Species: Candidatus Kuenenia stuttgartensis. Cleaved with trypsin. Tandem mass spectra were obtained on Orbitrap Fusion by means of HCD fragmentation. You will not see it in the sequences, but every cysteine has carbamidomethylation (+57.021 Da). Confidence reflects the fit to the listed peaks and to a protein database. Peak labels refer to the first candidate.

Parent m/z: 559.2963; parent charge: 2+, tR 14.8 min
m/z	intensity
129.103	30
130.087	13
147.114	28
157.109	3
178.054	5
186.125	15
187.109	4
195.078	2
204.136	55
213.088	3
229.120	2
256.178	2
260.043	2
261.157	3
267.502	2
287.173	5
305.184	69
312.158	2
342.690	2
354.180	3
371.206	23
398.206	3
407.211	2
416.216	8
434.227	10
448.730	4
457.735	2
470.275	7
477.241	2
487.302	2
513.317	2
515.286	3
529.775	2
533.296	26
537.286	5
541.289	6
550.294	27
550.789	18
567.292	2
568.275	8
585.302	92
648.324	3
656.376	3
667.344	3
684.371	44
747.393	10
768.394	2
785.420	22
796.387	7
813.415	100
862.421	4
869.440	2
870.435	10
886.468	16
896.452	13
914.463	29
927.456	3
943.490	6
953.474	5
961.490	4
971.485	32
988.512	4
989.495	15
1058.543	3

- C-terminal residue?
  Lysine [K].

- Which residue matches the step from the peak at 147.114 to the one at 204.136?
  That is a gap of 57.022, so it matches glycine (G) (residue mass 57.021).

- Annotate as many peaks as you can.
  y1 +K (147.114), y2 +G (204.136), y3 +T (305.184), y4 +E (434.227), y5 +V (533.296), y6 +D (648.324), y7 +V (747.393), y8 +D (862.421), y9 +V (961.490), b2 +RV (256.178), b3 +D (371.206), b4 +V (470.275), b5 +D (585.302), b6 +V (684.371), b6++ (342.690), b7 +E (813.415), b7++ (407.211), b8 +T (914.463), b8++ (457.735), b9 +G (971.485), y1-H2O (129.103), y1-NH3 (130.087), y2-H2O (186.125), y2-NH3 (187.109), y3-H2O (287.173), y4-H2O (416.216), y5-H2O (515.286), b3-NH3 (354.180), b5-H2O (567.292), b5-NH3 (568.275), b6-NH3 (667.344), b7-NH3 (796.387), b7-H2O++ (398.206), b8-H2O (896.452), b8-H2O++ (448.730), b9-H2O (953.474), b9-H2O++ (477.241), a6 (656.376), a7 (785.420), a8 (886.468), a9 (943.490), p-H2O++ (550.294), p-NH3++ (550.789), internal VE (229.120)

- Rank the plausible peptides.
  RVDVDVETGK, probability 99%

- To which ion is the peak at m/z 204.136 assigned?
  The peak at m/z 204.136 is the ion y2, which here means the last 2 residues (GK), charge 1+.

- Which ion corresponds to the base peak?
  The annotation at m/z 813.415 is b7, which stands for the first 7 residues (RVDVDVE), charge 1+.

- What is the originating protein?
  Formate--tetrahydrofolate ligase (ftsH, Q1PUK7, Kuenenia stuttgartiensis), residues 573 to 582.